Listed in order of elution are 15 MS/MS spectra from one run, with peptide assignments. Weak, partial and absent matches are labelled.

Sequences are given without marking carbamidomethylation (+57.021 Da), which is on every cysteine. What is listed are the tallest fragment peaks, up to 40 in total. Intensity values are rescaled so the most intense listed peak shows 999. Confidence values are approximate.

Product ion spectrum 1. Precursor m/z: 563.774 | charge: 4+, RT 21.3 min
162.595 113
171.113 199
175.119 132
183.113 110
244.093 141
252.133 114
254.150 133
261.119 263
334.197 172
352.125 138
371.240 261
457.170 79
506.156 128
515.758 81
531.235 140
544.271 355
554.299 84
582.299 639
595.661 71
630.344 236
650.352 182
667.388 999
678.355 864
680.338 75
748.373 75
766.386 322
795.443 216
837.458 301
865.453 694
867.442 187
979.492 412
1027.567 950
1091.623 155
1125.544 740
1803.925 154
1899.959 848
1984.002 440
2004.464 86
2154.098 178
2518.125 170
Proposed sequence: AVT(ph)PASSAKTS(ph)PAKQPAQPVR
P(correct): 50%
Alternatives: AVT(ph)PAS(ph)SAKTSPAKQPAQPVR (10%); AVT(ph)PASS(ph)AKTSPAKQPAQPVR (10%); AVT(ph)PASSAKT(ph)SPAKQPAQPVR (10%); something unlisted (20%)
Fragment assignments for the leading candidate: y6 = 667.388, y19-H3PO4 = 1984.002, y3 = 371.240, y7 = 795.443, b2 = 171.113, y6-NH3 = 650.352, y6++ = 334.197, y10 = 1091.623, y17 = 1803.925, b3 = 352.125, b3-H3PO4 = 254.150, y1 = 175.119, y12++ = 680.338

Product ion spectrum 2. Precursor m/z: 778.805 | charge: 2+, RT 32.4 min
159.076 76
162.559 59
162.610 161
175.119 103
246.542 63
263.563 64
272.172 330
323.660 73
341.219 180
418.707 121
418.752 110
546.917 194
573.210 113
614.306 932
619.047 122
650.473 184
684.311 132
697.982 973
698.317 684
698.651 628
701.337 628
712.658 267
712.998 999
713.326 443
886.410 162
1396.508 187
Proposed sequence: SADST(ph)ENASPNMPR
P(correct): 45%
Alternatives: SADS(ph)TENASPNMPR (40%); something unlisted (15%)
Fragment assignments for the leading candidate: y5 = 614.306, y6 = 701.337, y2 = 272.172, y8 = 886.410, y6-NH3 = 684.311, b6-H3PO4 = 573.210, y1 = 175.119, b2 = 159.076

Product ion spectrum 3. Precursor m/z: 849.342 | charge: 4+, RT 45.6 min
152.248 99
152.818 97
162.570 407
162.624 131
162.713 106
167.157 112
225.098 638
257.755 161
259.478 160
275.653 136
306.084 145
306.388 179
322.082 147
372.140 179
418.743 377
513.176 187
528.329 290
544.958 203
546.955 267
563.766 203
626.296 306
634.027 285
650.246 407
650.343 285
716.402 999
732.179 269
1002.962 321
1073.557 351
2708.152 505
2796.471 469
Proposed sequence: SHTFTHMQECTYEDS(ph)EEEEEVTSPQKR
P(correct): 15%
Alternatives: SHT(ph)FTHMQECTYEDSEEEEEVTSPQKR (15%); SHTFT(ph)HMQECTYEDSEEEEEVTSPQKR (10%); SHTFTHMQECTY(ph)EDSEEEEEVTSPQKR (10%); something unlisted (50%)
Fragment assignments for the leading candidate: y6 = 716.402, b2 = 225.098, y9 = 1073.557, y4 = 528.329

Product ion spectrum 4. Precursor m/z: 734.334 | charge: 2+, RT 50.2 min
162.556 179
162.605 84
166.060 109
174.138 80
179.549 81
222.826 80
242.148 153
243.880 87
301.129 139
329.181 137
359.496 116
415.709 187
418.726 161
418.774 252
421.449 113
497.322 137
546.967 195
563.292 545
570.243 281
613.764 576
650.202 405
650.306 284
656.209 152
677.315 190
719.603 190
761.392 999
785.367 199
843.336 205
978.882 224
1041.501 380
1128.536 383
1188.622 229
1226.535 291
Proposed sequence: IQSPNS(ph)PTPGSFR
P(correct): 90%
Chemical formula: C60H95N18O23P
Matched intensity: 50%
Cleavages seen: 4 of 12
Fragment assignments: y7 = 761.392, y11++ = 613.764, y5 = 563.292, y11-H3PO4 = 1128.536, y10-H3PO4 = 1041.501, y11 = 1226.535, y10++ = 570.243, y8-H3PO4++ = 415.709, b2 = 242.148, b3 = 329.181

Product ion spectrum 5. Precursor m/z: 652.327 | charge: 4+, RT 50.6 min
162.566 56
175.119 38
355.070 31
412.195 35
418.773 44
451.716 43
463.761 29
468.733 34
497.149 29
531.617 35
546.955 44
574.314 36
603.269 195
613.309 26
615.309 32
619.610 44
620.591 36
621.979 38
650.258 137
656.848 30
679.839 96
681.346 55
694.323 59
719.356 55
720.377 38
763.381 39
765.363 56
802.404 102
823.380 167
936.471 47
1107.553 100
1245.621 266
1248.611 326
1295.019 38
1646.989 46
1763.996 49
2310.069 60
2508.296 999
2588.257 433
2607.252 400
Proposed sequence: RS(ph)SALVAHTELLPSQLGSHETHR
P(correct): 45%
Alternatives: RSS(ph)ALVAHTELLPSQLGSHETHR (45%)
Fragment assignments for the leading candidate: y11 = 1248.611, b11 = 1245.621, y7 = 823.380, y14++ = 802.404, b12++ = 679.839, b6 = 694.323, b7 = 765.363, y12++ = 681.346, b13-H2O++ = 719.356, y8 = 936.471, b8++ = 451.716, b14-NH3++ = 763.381, y1 = 175.119, b11-H3PO4++ = 574.314, y7++ = 412.195, y8++ = 468.733

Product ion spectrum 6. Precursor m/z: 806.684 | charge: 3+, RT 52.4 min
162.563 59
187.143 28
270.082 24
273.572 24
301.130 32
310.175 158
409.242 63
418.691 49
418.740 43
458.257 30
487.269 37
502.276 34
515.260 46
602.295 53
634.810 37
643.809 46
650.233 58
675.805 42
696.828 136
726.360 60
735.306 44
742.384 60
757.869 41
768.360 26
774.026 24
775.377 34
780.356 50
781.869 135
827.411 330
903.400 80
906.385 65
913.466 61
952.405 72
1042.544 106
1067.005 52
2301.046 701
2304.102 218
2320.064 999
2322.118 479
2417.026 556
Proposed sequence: LTYHSS(ph)SFEEDSKTTTDVYK
P(correct): 45%
Alternatives: LTYHSSS(ph)FEEDSKTTTDVYK (35%); LTYHS(ph)SSFEEDSKTTTDVYK (5%)
Fragment assignments for the leading candidate: y7 = 827.411, y2 = 310.175, y13++ = 781.869, y9 = 1042.544, y16-H3PO4++ = 903.400, y16++ = 952.405, y3 = 409.242, y6 = 726.360, b5 = 602.295, b4 = 515.260, y11++ = 643.809, y18+++ = 735.306, y11-H2O++ = 634.810, a4 = 487.269, a2 = 187.143, prec-H3PO4+++ = 774.026

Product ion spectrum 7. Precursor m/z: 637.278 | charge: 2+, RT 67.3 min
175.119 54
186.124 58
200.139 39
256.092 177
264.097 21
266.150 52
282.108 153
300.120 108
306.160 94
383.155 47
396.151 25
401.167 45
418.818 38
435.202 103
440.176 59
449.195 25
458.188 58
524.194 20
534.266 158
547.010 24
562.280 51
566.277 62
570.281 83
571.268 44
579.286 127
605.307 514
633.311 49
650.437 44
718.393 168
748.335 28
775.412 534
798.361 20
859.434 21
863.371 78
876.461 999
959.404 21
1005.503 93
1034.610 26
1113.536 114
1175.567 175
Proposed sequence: S(ph)TETGLAVEMR
P(correct): 40%
Alternatives: S(ph)TETGIAVEMR (40%); ST(ph)ETGLAVEMR (15%)
Fragment assignments for the leading candidate: y8 = 876.461, y7 = 775.412, y5 = 605.307, y6 = 718.393, y4 = 534.266, b3-H3PO4 = 300.120, y3 = 435.202, y2 = 306.160, y9 = 1005.503, b5-H3PO4 = 458.188, y1 = 175.119, b4-H3PO4 = 401.167, b6-H3PO4 = 571.268, y8-NH3 = 859.434

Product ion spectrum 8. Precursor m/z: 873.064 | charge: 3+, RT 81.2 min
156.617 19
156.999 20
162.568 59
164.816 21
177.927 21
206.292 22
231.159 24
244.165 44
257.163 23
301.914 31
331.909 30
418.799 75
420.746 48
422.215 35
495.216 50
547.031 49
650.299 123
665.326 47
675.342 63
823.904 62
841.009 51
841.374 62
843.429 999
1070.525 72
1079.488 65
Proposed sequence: EIHDVAGEIDSVS(ph)PSSAPAASVENR
P(correct): 25%
Alternatives: EIHDVAGEIDSVSPS(ph)SAPAASVENR (15%); EIHDVAGEIDSVSPSS(ph)APAASVENR (15%); something unlisted (45%)
Fragment assignments for the leading candidate: y8 = 843.429, y11-H2O = 1070.525, b10 = 1079.488, y6 = 675.342, b4 = 495.216, b6 = 665.326, y8++ = 422.215

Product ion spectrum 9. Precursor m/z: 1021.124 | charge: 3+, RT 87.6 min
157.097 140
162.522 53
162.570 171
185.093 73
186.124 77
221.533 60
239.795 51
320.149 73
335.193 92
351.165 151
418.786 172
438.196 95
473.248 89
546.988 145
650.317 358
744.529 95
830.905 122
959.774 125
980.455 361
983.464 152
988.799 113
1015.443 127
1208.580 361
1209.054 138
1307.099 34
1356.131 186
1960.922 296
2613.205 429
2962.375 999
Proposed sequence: SPPS(ph)PTPADTAPAMPEDNRPSSWASVTSK
P(correct): 40%
Alternatives: S(ph)PPSPTPADTAPAMPEDNRPSSWASVTSK (15%); something unlisted (45%)
Fragment assignments for the leading candidate: y25 = 2613.205, y18++ = 980.455, b4-H3PO4 = 351.165, a2 = 157.097, prec-NH3+++ = 1015.443, y15++ = 830.905, y3 = 335.193, b2 = 185.093, y25++ = 1307.099

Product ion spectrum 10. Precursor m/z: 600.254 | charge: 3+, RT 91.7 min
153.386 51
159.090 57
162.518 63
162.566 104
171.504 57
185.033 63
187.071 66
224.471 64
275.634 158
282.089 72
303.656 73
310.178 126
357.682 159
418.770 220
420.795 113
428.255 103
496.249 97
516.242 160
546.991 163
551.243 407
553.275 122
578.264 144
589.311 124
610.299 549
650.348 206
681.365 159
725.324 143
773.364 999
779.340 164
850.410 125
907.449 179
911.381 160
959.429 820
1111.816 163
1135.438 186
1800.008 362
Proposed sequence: QKDGS(ph)PFGEYGGWYK
P(correct): 90%
Chemical formula: C80H108N19O27P
Matched intensity: 40%
Cleavages seen: 6 of 14
Fragment assignments: y6 = 773.364, y8 = 959.429, y5 = 610.299, y2 = 310.178, y4 = 553.275, y3 = 496.249, imm(W) = 159.090

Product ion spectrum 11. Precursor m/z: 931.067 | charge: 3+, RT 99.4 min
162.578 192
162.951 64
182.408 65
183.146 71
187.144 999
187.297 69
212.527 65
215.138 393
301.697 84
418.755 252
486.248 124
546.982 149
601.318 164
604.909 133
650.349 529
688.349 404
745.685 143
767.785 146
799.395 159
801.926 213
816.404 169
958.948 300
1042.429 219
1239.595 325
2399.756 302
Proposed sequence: TLEGPLS(ph)PQSSGHT(ph)PYYQSPVEEK
P(correct): 30%
Alternatives: TLEGPLS(ph)PQS(ph)SGHTPYYQSPVEEK (10%); TLEGPLS(ph)PQSS(ph)GHTPYYQSPVEEK (10%); TLEGPLSPQS(ph)SGHT(ph)PYYQSPVEEK (5%); something unlisted (45%)
Fragment assignments for the leading candidate: a2 = 187.144, y6 = 688.349, b2 = 215.138, y10 = 1239.595, y7 = 816.404, y5 = 601.318

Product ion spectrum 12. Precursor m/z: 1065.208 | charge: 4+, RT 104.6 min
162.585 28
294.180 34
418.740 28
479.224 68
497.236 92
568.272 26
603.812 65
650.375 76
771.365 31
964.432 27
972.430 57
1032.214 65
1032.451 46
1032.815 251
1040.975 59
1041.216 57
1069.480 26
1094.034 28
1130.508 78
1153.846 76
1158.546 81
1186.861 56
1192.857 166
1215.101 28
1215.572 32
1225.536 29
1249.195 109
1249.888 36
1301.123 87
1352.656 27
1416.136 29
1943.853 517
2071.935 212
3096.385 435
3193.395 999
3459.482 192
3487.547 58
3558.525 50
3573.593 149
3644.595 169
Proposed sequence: ELGNTADAS(ph)DEDEETTALMIKPGSGSSANEEKENESFFK
P(correct): 30%
Alternatives: ELGNT(ph)ADASDEDEETTALMIKPGSGSSANEEKENESFFK (15%); ELGNTADASDEDEET(ph)TALMIKPGSGSSANEEKENESFFK (10%); something unlisted (45%)
Fragment assignments for the leading candidate: y18 = 1943.853, y19 = 2071.935, b5-H2O = 497.236, y24++ = 1301.123, y21++ = 1158.546, y18++ = 972.430, y2 = 294.180, y6 = 771.365, b6-H2O = 568.272

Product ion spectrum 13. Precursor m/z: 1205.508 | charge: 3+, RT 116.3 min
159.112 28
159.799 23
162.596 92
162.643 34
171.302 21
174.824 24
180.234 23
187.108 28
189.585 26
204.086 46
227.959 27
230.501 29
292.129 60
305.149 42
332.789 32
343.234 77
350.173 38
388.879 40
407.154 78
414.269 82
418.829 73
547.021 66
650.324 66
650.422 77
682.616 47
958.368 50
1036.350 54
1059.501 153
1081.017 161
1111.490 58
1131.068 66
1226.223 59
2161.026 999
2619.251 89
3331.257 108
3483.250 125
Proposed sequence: SVYQDYDSDS(ph)DVPEELKQDYVDEQTGDAPVK
P(correct): 25%
Alternatives: SVYQDYDS(ph)DSDVPEELKQDYVDEQTGDAPVK (20%); SVYQDY(ph)DSDSDVPEELKQDYVDEQTGDAPVK (10%); something unlisted (45%)
Fragment assignments for the leading candidate: y19 = 2161.026, y19++ = 1081.017, y10 = 1059.501, y4 = 414.269, YQD internal = 407.154, y3 = 343.234, YQ internal = 292.129, b8 = 958.368, b3 = 350.173, a2 = 159.112, b2 = 187.108

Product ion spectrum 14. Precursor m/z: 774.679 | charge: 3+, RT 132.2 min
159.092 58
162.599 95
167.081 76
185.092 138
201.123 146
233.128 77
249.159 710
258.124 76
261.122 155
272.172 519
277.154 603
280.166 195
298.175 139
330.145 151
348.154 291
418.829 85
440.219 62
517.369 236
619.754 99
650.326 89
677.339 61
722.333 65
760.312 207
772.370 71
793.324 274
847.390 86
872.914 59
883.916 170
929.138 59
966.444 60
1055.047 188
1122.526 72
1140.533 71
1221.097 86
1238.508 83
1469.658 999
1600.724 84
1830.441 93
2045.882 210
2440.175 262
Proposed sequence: YIYPSLPYSPITS(ph)PHSS(ph)PR
P(correct): 75%
Alternatives: YIYPSLPYSPIT(ph)SPHSS(ph)PR (10%); YIYPSLPYSPITS(ph)PHS(ph)SPR (5%)
Fragment assignments for the leading candidate: a2 = 249.159, b2 = 277.154, y2 = 272.172, YPS internal = 348.154, y13++ = 793.324, y17 = 2045.882, y6 = 760.312, PSL-H2O internal = 280.166, YP internal = 261.122, YPS-H2O internal = 330.145, SL internal = 201.123, PSL internal = 298.175, PS internal = 185.092, y10++ = 619.754, y10 = 1238.508, YP-CO internal = 233.128, PS-H2O internal = 167.081, y10-H3PO4 = 1140.533, b3 = 440.219

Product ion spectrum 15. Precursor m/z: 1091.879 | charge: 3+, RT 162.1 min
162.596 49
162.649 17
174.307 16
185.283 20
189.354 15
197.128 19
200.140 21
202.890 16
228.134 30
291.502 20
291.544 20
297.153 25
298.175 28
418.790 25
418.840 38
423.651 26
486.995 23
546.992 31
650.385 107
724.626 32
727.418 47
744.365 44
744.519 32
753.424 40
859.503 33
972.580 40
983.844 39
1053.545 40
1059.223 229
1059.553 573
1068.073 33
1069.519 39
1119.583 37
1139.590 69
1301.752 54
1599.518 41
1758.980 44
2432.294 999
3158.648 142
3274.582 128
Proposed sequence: NIS(ph)FDGKPVTPTSWTGGFSEILSLRDQLK
P(correct): 75%
Alternatives: something unlisted (25%)
Fragment assignments: y22 = 2432.294, y19-NH3++ = 1059.553, prec-H3PO4+++ = 1059.223, y11 = 1301.752, b7-H3PO4 = 744.365, y8 = 972.580, y13++ = 753.424, y7 = 859.503, y19++ = 1068.073, b2 = 228.134, b3-H3PO4 = 297.153, a2 = 200.140, PV internal = 197.128

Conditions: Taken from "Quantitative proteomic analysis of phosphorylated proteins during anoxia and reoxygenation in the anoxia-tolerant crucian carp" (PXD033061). Sample from Carassius carassius. Experimental condition: material: brain; extract: phosphopeptides (TiO2 enrichment). Proteins were subjected to digestion with trypsin. The data come from Q Exactive.